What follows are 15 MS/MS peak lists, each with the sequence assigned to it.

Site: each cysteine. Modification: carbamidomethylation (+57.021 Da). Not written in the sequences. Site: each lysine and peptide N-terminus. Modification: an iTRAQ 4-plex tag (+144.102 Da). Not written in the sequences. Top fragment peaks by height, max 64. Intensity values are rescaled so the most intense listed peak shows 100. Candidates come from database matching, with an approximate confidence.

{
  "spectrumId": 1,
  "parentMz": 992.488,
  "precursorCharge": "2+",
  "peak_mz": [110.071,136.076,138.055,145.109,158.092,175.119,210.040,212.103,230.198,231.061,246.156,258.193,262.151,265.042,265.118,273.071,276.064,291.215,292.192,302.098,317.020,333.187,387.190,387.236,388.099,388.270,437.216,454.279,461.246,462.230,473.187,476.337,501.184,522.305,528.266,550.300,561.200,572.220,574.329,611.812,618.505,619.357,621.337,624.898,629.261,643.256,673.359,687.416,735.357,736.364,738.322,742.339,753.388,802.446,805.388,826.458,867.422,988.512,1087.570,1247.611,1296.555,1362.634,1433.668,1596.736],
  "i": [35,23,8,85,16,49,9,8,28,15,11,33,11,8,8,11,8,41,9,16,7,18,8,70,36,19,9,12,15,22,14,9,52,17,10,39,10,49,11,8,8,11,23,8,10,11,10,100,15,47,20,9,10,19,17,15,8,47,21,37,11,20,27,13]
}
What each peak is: 175.119 y1, 262.151 y2, 333.187 y3, 461.246 y4, 574.329 y5, 687.416 y6, 802.446 y7, 988.512 y9, 1087.570 y10, 1247.611 y11, 1362.634 y12, 1433.668 y13, 1596.736 y14, 258.193 b1, 387.236 b2, 550.300 b3, 621.337 b4, 736.364 b5, 1296.555 b10, 158.092 y1-NH3, 230.198 a1, 522.305 a3, 276.064 int. DC, 302.098 int. GED, 136.076 imm. Y, 145.109 intact tag
Match: IEYADCVGEDLLQASR at M+1
Confidence: 0.99
Next best: n/a
Calculated monoisotopic mass: 1981.9537 Da
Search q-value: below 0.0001
Organism: Mus musculus
Neutral mass: 1982.961 Da (M+1 peak)

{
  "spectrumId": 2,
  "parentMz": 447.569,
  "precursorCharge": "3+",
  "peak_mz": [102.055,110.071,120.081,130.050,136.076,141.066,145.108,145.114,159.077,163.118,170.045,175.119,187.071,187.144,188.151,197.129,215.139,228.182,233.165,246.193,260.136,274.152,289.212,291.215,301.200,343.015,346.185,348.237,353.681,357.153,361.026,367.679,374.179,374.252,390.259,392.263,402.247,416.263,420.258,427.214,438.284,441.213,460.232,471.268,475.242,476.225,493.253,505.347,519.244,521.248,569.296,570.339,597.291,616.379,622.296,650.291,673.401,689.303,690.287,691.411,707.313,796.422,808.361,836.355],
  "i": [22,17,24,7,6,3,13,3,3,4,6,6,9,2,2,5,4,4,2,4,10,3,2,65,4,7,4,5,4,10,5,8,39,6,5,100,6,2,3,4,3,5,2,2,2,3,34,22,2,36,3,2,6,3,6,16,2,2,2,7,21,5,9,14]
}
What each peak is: 291.215 y1, 392.263 y2, 505.347 y3, 691.411 y5, 260.136 b1, 374.179 b2, 521.248 b3, 650.291 b4, 707.313 b5, 836.355 b6, 374.252 y2-H2O, 616.379 y4-H2O, 673.401 y5-H2O, 357.153 b2-NH3, 689.303 b5-H2O, 690.287 b5-NH3, 346.185 a2, 493.253 a3, 622.296 a4, 808.361 a6, 159.077 int. EG-CO, 187.071 int. EG, 187.144 int. IT-CO, 197.129 int. IT-H2O, 215.139 int. IT, 102.055 imm. E, 120.081 imm. F, 145.108 intact tag
Match: N[Deamidated]NFEGEITK
Confidence: 0.90
Next best: NN[Deamidated]FEGEITK [0.05]
Calculated monoisotopic mass: 1339.6863 Da
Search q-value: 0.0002
Organism: Mus musculus
Neutral mass: 1339.685 Da

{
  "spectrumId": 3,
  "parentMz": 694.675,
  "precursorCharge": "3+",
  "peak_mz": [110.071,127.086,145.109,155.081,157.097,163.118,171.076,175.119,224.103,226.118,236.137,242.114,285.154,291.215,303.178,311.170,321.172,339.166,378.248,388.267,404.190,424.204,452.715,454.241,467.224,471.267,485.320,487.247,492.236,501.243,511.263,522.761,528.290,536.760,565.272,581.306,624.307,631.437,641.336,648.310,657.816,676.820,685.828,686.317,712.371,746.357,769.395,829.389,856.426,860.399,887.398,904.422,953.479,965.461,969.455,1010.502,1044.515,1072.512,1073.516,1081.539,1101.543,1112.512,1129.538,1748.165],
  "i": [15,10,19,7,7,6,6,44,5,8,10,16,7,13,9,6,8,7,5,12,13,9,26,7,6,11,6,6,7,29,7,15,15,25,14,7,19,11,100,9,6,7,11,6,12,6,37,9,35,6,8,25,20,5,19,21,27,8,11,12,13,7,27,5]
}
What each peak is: 175.119 y1, 303.178 y3, 471.267 y5, 236.137 y5²⁺, 528.290 y6, 641.336 y7, 321.172 y7²⁺, 712.371 y8, 769.395 y9, 856.426 y10, 953.479 y11, 1010.502 y12, 1081.539 y13, 404.190 b3, 746.357 b6, 424.204 b7²⁺, 904.422 b8, 452.715 b8²⁺, 501.243 b9²⁺, 1072.512 b10, 536.760 b10²⁺, 1129.538 b11, 565.272 b11²⁺, 685.828 b14²⁺, 454.241 y5-NH3, 511.263 y6-NH3, 624.307 y7-NH3, 829.389 b7-H2O, 887.398 b8-NH3, 492.236 b9-H2O²⁺, 1112.512 b11-NH3, 648.310 b13-H2O²⁺, 676.820 b14-H2O²⁺, 1044.515 a10, 1101.543 a11, 127.086 int. GP-CO, 155.081 int. GP, 171.076 int. P[Oxidation]G, 224.103 int. GPS-H2O, 226.118 int. GPA, 242.114 int. GPS, 339.166 int. AP[Oxidation]GP, 467.224 int. PAGPSG, 145.109 intact tag
Match: SGDRGETGPAGPSGAP[Oxidation]GPAGAR
Confidence: 0.90
Next best: n/a
Calculated monoisotopic mass: 2081.0008 Da
Organism: Mus musculus
Neutral mass: 2081.003 Da

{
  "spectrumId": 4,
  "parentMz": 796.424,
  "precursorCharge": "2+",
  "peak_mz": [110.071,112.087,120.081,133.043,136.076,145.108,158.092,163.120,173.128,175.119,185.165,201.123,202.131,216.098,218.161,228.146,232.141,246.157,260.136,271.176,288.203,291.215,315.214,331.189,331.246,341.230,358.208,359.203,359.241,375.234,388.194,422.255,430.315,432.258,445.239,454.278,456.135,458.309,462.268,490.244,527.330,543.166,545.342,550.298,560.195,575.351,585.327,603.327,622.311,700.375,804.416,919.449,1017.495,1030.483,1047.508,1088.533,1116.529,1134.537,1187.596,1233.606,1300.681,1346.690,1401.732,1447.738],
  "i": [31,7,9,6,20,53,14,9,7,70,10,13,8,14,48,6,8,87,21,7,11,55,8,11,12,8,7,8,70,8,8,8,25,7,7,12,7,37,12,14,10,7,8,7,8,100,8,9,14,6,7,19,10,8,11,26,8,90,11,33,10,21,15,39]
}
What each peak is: 175.119 y1, 288.203 y2, 375.234 y3, 462.268 y4, 575.351 y5, 804.416 y7, 919.449 y8, 1047.508 y9, 1134.537 y10, 1233.606 y11, 1346.690 y12, 246.157 b1, 359.241 b2, 458.309 b3, 545.342 b4, 1017.495 b8, 158.092 y1-NH3, 271.176 y2-NH3, 358.208 y3-NH3, 445.239 y4-NH3, 1030.483 y9-NH3, 1116.529 y10-H2O, 341.230 b2-H2O, 527.330 b4-H2O, 218.161 a1, 331.246 a2, 430.315 a3, 173.128 int. LS-CO, 201.123 int. LS, 216.098 int. SQ, 112.087 imm. R-NH3, 145.108 intact tag
Match: TLVSQS[Formyl]NDLSSLR
Confidence: 0.90
Next best: n/a
Calculated monoisotopic mass: 1590.8335 Da
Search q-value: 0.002
Organism: Mus musculus
Neutral mass: 1590.833 Da

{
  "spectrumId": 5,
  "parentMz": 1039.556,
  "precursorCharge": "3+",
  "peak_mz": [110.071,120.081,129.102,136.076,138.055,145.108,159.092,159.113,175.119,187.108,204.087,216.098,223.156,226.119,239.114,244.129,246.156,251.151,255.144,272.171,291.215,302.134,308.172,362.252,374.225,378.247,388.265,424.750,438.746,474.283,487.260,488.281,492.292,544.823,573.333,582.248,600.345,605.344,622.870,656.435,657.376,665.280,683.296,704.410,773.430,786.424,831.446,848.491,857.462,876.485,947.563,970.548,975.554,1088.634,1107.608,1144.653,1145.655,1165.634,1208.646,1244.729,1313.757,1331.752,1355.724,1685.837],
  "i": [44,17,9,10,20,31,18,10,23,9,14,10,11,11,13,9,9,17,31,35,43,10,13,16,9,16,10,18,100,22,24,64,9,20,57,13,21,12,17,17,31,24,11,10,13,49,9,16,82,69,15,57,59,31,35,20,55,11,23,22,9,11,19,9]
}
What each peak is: 175.119 y1, 272.171 y2, 487.260 y4, 600.345 y5, 786.424 y6, 857.462 y7, 970.548 y8, 1107.608 y9, 1208.646 y10, 1355.724 y11, 1685.837 y14, 374.225 b4²⁺, 876.485 b5, 438.746 b5²⁺, 975.554 b6, 488.281 b6²⁺, 1088.634 b7, 544.823 b7²⁺, 1145.655 b8, 573.333 b8²⁺, 1244.729 b9, 622.870 b9²⁺, 1331.752 b10, 773.430 b12²⁺, 1165.634 b19²⁺, 255.144 y2-NH3, 1313.757 b10-H2O, 657.376 b10-H2O²⁺, 848.491 a5, 947.563 a6, 159.113 int. VS-CO, 187.108 int. VS, 216.098 int. SQ, 223.156 int. HL-CO, 226.119 int. GVS-H2O, 239.114 int. TH, 244.129 int. GVS, 251.151 int. HL, 302.134 int. SVD, 110.071 imm. H, 120.081 imm. F, 159.092 imm. W, 145.108 intact tag
Match: KLGCEVLGVSVDSQFTHLAWINTPR at M+1
Confidence: 0.99
Next best: n/a
Calculated monoisotopic mass: 3114.6528 Da
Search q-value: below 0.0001
Organism: Mus musculus
Neutral mass: 3115.646 Da (M+1 peak)

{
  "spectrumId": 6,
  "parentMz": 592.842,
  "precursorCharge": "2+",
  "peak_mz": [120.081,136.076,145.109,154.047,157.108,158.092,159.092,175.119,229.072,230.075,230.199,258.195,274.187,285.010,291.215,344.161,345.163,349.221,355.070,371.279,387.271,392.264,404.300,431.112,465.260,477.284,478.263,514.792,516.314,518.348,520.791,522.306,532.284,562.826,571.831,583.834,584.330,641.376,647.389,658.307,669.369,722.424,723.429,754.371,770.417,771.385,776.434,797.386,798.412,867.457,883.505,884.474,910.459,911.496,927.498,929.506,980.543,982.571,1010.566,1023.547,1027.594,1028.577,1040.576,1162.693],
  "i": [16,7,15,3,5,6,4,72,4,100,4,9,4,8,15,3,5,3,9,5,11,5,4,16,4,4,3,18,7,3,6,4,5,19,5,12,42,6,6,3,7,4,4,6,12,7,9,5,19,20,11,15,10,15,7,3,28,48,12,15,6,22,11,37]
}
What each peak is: 175.119 y1, 274.187 y2, 387.271 y3, 516.314 y4, 927.498 y7, 258.195 b1, 371.279 b2, 518.348 b3, 669.369 b4, 798.412 b5, 911.496 b6, 1010.566 b7, 157.108 y1-H2O, 158.092 y1-NH3, 797.386 y6-NH3, 910.459 y7-NH3, 230.199 a1, 641.376 a4, 770.417 a5, 883.505 a6, 982.571 a7, 583.834 prec-H2O²⁺, 584.330 prec-NH3²⁺, 120.081 imm. F, 145.109 intact tag
Match: LLFEELVR plus a sodium ion in place of a proton (+21.982 Da), site not determined
Confidence: 0.90
Next best: n/a
Organism: Mus musculus
Neutral mass: 1183.669 Da

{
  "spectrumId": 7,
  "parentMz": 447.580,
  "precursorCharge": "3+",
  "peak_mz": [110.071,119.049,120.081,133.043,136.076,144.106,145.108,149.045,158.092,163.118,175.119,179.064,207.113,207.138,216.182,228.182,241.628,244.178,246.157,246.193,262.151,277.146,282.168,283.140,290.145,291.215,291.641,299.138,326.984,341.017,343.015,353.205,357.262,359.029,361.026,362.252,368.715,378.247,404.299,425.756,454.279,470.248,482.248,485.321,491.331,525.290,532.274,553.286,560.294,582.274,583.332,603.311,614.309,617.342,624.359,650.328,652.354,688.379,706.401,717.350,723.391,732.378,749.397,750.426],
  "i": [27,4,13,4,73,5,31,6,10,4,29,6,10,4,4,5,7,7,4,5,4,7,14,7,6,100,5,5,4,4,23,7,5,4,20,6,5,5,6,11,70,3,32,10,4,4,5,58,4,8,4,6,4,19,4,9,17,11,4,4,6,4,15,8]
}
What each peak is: 291.215 y1, 454.279 y2, 617.342 y3, 688.379 y4, 282.168 b1, 353.205 b2, 482.248 b3, 241.628 b3²⁺, 553.286 b4, 277.146 b4²⁺, 652.354 b5, 723.391 b6, 525.290 a4, 624.359 a5, 110.071 imm. H, 136.076 imm. Y, 145.108 intact tag
Match: HAEAVAYYK at M+1
Confidence: 0.99
Next best: n/a
Calculated monoisotopic mass: 1338.7176 Da
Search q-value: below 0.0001
Organism: Mus musculus
Neutral mass: 1339.718 Da (M+1 peak)

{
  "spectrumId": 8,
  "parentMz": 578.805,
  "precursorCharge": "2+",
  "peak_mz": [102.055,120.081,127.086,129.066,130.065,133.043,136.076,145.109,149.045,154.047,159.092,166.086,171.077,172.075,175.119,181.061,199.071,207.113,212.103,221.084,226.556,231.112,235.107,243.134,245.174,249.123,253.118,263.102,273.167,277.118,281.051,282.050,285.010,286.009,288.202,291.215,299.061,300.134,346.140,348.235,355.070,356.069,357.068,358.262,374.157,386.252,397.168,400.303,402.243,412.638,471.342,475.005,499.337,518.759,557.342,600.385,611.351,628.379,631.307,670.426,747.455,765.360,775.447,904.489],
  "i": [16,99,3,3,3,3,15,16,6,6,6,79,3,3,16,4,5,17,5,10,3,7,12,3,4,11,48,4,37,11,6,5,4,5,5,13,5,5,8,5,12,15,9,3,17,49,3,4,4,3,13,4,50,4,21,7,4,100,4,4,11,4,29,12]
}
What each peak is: 166.086 y1, 253.118 y2, 273.167 b1, 386.252 b2, 499.337 b3, 628.379 b4, 775.447 b5, 904.489 b6, 235.107 y2-H2O, 611.351 b4-NH3, 245.174 a1, 471.342 a3, 600.385 a4, 747.455 a5, 243.134 int. LE, 249.123 int. EF-CO, 277.118 int. EF, 102.055 imm. E, 120.081 imm. F, 145.109 intact tag
Match: QLLEFESF
Confidence: 0.99
Next best: n/a
Calculated monoisotopic mass: 1155.5934 Da
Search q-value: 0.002
Organism: Mus musculus
Neutral mass: 1155.595 Da

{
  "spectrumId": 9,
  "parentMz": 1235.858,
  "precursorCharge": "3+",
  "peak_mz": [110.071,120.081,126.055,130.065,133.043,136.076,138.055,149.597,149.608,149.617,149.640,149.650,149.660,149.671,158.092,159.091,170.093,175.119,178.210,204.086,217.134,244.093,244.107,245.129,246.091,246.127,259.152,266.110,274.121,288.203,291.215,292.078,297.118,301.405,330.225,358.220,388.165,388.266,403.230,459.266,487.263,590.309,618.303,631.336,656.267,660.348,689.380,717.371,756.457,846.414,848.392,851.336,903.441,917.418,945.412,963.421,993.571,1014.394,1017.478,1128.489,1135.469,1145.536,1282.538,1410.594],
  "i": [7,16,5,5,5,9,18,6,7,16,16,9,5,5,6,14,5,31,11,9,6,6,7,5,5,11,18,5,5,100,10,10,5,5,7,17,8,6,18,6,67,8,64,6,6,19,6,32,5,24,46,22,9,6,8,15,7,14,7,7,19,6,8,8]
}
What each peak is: 175.119 y1, 288.203 y2, 403.230 y3, 631.336 y5, 848.392 y7, 963.421 y8, 1135.469 y10, 1282.538 y11, 1410.594 y13, 259.152 b1, 358.220 b2, 487.263 b3, 618.303 b4, 717.371 b5, 846.414 b6, 903.441 b7, 1017.478 b8, 1145.536 b9, 158.092 y1-NH3, 945.412 y8-H2O, 330.225 a2, 459.266 a3, 590.309 a4, 689.380 a5, 244.107 int. WG, 246.091 int. NM, 246.127 int. CI-CO, 274.121 int. CI, 292.078 int. MC, 388.165 int. CIN, 120.081 imm. F, 133.043 imm. C(cam), 159.091 imm. W
Match: NVEMVEGNQGQMCINMEWGAFGDN[Deamidated]GCLDDIR at M+1
Confidence: 0.90
Next best: n/a
Calculated monoisotopic mass: 3703.5592 Da
Organism: Mus musculus
Neutral mass: 3704.552 Da (M+1 peak)

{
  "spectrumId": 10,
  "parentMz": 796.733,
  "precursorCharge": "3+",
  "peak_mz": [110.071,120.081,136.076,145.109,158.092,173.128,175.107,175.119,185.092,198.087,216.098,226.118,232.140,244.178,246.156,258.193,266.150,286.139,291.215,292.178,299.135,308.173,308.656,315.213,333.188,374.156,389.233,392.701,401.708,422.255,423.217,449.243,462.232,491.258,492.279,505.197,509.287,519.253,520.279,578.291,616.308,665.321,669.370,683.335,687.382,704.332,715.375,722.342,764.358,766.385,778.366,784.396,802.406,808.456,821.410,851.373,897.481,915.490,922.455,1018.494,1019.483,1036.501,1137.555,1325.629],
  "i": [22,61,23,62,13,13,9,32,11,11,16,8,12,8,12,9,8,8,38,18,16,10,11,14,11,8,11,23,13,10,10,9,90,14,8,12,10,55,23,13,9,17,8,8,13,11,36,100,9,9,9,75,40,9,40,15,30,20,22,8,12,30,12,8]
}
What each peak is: 175.119 y1, 232.140 y2, 333.188 y3, 491.258 y5, 578.291 y6, 665.321 y7, 722.342 y8, 821.410 y9, 922.455 y10, 1036.501 y11, 1137.555 y12, 1325.629 y14, 246.156 b1, 462.232 b3, 519.253 b4, 616.308 b5, 715.375 b6, 802.406 b7, 915.490 b8, 158.092 y1-NH3, 704.332 y8-H2O, 1018.494 y11-H2O, 1019.483 y11-NH3, 784.396 b7-H2O, 897.481 b8-H2O, 687.382 a6, 198.087 int. TN-H2O, 216.098 int. TN, 449.243 int. LFST, 120.081 imm. F, 145.109 intact tag
Match: TTN[Deamidated]GPVSLFSTTNTVGSSGTTGR at M+1
Confidence: 0.90
Next best: n/a
Calculated monoisotopic mass: 2386.1734 Da
Organism: Mus musculus
Neutral mass: 2387.177 Da (M+1 peak)

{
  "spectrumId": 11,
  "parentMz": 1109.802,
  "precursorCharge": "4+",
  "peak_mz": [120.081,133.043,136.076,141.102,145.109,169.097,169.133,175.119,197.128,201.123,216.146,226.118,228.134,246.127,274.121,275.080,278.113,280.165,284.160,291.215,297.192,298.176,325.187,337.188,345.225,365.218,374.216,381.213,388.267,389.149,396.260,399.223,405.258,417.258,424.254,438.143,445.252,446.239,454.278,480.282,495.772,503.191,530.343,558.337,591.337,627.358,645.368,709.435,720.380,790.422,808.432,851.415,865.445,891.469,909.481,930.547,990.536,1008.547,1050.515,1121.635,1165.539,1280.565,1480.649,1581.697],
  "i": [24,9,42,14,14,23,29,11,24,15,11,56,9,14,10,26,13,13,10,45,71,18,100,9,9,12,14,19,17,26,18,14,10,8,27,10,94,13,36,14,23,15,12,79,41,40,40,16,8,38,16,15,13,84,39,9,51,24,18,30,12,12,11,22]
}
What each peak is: 291.215 y1, 454.278 y2, 591.337 y3, 720.380 y4, 851.415 y5, 1050.515 y7, 1165.539 y8, 1280.565 y9, 1480.649 y11, 1581.697 y12, 216.146 b1, 374.216 b3, 445.252 b4, 558.337 b5, 645.368 b6, 808.432 b7, 909.481 b8, 1008.547 b9, 1121.635 b10, 627.358 b6-H2O, 790.422 b7-H2O, 891.469 b8-H2O, 990.536 b9-H2O, 417.258 a4, 530.343 a5, 141.102 int. PA-CO, 169.097 int. PA, 169.133 int. VP-CO, 197.128 int. VP, 201.123 int. IS, 226.118 int. PAG, 228.134 int. AGV, 246.127 int. CL-CO, 274.121 int. CL, 275.080 int. NC, 278.113 int. YN, 280.165 int. PVT-H2O, 298.176 int. PVT, 325.187 int. PAGV, 389.149 int. CLD, 399.223 int. PVTT, 424.254 int. PAGVV, 438.143 int. YNC, 503.191 int. NCLD, 120.081 imm. F, 133.043 imm. C(cam), 136.076 imm. Y, 145.109 intact tag
Match: ATGAISYTVLYNCLDFPAGVVPVTTVTAEDDAQMEHYK at M+1
Confidence: 0.95
Next best: n/a
Calculated monoisotopic mass: 4434.1643 Da
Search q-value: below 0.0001
Organism: Mus musculus
Neutral mass: 4435.179 Da (M+1 peak)

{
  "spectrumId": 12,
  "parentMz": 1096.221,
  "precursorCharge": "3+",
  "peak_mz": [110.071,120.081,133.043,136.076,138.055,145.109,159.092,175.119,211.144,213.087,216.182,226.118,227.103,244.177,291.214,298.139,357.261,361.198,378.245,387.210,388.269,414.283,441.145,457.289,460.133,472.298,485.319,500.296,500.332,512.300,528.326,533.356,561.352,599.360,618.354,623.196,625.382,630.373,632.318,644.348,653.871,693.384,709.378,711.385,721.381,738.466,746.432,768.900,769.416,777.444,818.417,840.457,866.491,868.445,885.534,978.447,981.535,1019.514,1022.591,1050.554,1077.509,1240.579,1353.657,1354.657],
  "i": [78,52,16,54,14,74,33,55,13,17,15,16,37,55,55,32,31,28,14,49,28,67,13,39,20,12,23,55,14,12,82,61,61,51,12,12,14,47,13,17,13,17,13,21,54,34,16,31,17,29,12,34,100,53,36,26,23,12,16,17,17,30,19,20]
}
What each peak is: 175.119 y1, 361.198 y2, 632.318 y5, 818.417 y7, 978.447 y8, 1077.509 y9, 1240.579 y10, 1353.657 y11, 244.177 b1, 457.289 b3, 528.326 b4, 625.382 b5, 738.466 b6, 885.534 b7, 1022.591 b8, 618.354 b10²⁺, 653.871 b11²⁺, 711.385 b12²⁺, 768.900 b13²⁺, 216.182 a1, 500.332 a4, 298.139 int. PEA, 110.071 imm. H, 120.081 imm. F, 133.043 imm. C(cam), 136.076 imm. Y, 159.092 imm. W, 145.109 intact tag, 1354.657 y11 iso1
Match: VVNAPIFHVNADDPEAVIYVCSVAAEWR at M+1
Confidence: 0.99
Next best: n/a
Calculated monoisotopic mass: 3284.6410 Da
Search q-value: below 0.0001
Organism: Mus musculus
Neutral mass: 3285.641 Da (M+1 peak)

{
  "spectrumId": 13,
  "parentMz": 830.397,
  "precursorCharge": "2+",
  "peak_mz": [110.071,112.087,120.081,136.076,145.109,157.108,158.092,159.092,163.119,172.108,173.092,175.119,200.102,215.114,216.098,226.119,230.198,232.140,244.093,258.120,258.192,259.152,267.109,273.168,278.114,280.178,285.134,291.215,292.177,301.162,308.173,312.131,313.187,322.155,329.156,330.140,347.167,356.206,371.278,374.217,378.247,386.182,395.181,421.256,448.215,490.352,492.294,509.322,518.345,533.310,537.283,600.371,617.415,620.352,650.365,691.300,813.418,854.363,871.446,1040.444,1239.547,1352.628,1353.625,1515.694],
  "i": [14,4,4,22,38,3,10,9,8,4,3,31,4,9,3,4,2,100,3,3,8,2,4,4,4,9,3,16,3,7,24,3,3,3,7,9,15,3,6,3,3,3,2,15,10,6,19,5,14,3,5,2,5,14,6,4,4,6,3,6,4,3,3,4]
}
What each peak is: 175.119 y1, 232.140 y2, 347.167 y3, 448.215 y4, 691.300 y6, 854.363 y7, 1040.444 y8, 1239.547 y10, 1352.628 y11, 308.173 b1, 421.256 b2, 492.294 b3, 620.352 b4, 157.108 y1-H2O, 158.092 y1-NH3, 215.114 y2-NH3, 329.156 y3-H2O, 330.140 y3-NH3, 280.178 a1, 172.108 int. AQ-CO, 200.102 int. AQ, 216.098 int. NE-CO, 244.093 int. NE, 278.114 int. YN, 313.187 int. LAQ, 386.182 int. AQW, 112.087 imm. R-NH3, 136.076 imm. Y, 159.092 imm. W, 145.109 intact tag, 1353.625 y11 iso1
Match: YLAQWYNETN[Deamidated]GR
Confidence: 0.99
Next best: n/a
Calculated monoisotopic mass: 1658.7811 Da
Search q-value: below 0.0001
Organism: Mus musculus
Neutral mass: 1658.779 Da

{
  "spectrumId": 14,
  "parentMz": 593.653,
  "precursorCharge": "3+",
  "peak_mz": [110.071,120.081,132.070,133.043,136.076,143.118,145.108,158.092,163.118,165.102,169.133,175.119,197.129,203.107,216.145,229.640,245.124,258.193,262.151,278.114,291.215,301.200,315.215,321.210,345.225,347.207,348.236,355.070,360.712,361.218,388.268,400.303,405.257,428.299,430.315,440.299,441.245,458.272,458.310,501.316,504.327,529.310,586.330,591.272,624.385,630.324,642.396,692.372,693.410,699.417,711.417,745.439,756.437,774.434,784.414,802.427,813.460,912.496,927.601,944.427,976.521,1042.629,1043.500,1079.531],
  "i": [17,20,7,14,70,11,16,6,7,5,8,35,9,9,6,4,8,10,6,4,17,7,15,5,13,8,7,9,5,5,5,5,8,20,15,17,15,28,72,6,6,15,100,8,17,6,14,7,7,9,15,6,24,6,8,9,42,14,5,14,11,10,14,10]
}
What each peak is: 175.119 y1, 262.151 y2, 361.218 y3, 458.272 y4, 229.640 y4²⁺, 529.310 y5, 586.330 y6, 699.417 y7, 756.437 y8, 813.460 y9, 976.521 y10, 258.193 b1, 345.225 b2, 458.310 b3, 642.396 b5, 802.427 b6, 1079.531 b9, 158.092 y1-NH3, 245.124 y2-NH3, 441.245 y4-NH3, 440.299 b3-H2O, 624.385 b5-H2O, 784.414 b6-H2O, 430.315 a3, 774.434 a6, 169.133 int. PV-CO, 197.129 int. PV, 278.114 int. YGG, 133.043 imm. C(cam), 136.076 imm. Y, 145.108 intact tag
Match: ISLPSCYGGIGAPVSR at M+1
Confidence: 0.99
Next best: n/a
Calculated monoisotopic mass: 1776.9314 Da
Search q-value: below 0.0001
Organism: Mus musculus
Neutral mass: 1777.937 Da (M+1 peak)

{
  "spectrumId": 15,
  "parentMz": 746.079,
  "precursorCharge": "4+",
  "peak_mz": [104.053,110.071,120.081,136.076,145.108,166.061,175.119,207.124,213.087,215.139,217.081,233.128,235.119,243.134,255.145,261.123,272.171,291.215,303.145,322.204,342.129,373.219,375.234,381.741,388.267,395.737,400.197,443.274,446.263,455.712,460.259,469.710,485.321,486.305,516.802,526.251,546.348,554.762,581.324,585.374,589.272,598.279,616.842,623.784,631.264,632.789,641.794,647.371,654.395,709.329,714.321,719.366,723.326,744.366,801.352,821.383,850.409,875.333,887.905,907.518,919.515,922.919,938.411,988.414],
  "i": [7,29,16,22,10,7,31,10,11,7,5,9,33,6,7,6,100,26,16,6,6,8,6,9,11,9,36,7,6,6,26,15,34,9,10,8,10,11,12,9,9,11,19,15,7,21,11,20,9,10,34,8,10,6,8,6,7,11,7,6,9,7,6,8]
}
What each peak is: 303.145 y2, 400.197 y3, 631.264 y5, 875.333 y7, 988.414 y8, 714.321 b4, 801.352 b5, 938.411 b6, 469.710 b6²⁺, 526.251 b7²⁺, 554.762 b8²⁺, 598.279 b9²⁺, 641.794 b10²⁺, 723.326 b11²⁺, 887.905 b14²⁺, 589.272 b9-H2O²⁺, 632.789 b10-H2O²⁺, 821.383 b13-H2O²⁺, 104.053 imm. M, 110.071 imm. H, 120.081 imm. F, 136.076 imm. Y, 145.108 intact tag
Match: NYYESHLGSSYITDSMLEDCAPHF at M+1
Confidence: 0.99
Next best: n/a
Calculated monoisotopic mass: 2979.2813 Da
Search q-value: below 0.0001
Organism: Mus musculus
Neutral mass: 2980.287 Da (M+1 peak)

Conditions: The sample comes from Mus musculus. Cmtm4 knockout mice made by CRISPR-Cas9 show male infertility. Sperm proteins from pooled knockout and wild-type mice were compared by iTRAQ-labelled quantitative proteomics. Recorded for this sample: material: sperm; itraq mix: Cmtm4 knockout and wild type. Proteins were proteolysed with trypsin. MS used: Q Exactive.